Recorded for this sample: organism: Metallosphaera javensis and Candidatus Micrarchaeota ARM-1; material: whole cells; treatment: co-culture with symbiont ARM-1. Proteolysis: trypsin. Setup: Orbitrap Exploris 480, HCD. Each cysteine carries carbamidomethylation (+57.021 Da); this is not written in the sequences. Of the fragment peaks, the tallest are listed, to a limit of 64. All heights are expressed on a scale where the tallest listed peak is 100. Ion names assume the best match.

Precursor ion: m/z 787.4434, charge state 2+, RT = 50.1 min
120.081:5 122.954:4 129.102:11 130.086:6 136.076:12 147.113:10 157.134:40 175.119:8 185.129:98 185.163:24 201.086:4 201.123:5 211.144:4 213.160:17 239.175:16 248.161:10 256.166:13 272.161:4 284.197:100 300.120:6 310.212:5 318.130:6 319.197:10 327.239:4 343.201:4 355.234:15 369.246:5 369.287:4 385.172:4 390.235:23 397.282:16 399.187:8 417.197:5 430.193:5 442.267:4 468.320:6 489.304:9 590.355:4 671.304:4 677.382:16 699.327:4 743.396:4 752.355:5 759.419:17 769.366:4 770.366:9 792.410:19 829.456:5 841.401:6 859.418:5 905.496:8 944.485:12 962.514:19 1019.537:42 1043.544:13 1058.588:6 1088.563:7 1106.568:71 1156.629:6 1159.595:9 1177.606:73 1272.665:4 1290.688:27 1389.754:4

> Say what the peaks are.
ion	m/z
y1 +K	147.113
y2 +T	248.161
y3 +A	319.197
y4 +A	390.235
y5 +V	489.304
y6 +T	590.355
y7 +S	677.382
y8 +D	792.410
y9 +L	905.496
y10 +G	962.514
y11 +G	1019.537
y12 +S	1106.568
y13 +A	1177.606
y14 +I	1290.688
y15 +V	1389.754
b2 +AL	185.129
b3 +V	284.197
b4 +I	397.282
b5 +A	468.320
y1-18	129.102
y1-17	130.086
y12-18	1088.563
y13-18	1159.595
a2	157.134
a4	369.287
int(LV-28)	185.163
int(TV)	201.123
int(LV)	213.160
int(IAS)	272.161
int(LDST)	417.197

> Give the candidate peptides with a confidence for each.
ALVIASGGLDSTVAATK - 0.99

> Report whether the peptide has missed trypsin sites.
None were missed.